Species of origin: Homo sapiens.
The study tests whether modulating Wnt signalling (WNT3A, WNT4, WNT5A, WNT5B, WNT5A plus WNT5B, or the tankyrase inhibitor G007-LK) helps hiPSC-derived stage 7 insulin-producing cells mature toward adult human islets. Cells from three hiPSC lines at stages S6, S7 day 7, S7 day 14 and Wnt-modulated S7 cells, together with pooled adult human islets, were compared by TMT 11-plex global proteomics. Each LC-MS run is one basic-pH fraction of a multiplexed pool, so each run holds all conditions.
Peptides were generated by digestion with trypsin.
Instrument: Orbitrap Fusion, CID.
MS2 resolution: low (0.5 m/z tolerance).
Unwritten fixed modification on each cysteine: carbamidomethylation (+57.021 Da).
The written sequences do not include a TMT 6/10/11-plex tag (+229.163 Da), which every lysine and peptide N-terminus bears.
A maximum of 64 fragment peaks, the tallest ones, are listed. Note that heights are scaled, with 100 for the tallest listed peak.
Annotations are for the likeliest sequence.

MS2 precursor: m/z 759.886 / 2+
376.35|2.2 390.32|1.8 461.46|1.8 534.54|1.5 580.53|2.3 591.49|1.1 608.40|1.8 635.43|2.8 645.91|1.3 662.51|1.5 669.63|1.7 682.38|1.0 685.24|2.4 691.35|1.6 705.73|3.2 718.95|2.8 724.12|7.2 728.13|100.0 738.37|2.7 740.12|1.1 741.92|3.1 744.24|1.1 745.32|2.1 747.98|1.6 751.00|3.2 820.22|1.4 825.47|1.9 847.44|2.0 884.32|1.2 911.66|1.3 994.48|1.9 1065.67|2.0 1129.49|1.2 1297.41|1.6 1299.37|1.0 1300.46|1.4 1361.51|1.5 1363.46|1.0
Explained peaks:
376.35  y1 +K
635.43  y4 +TSA
738.37  b4-NH3
580.53  a3
751.00  p-H2O^2+
Leading candidate: CAFM[Oxidation]ETSAK - high
PTMs: oxidation on M4
Intensity explained: 8%
Bonds covered: 2 of 8
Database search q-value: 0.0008
Neutral mass: 1517.757 Da
Residues the ladder does not order: C1-E5, T6-A8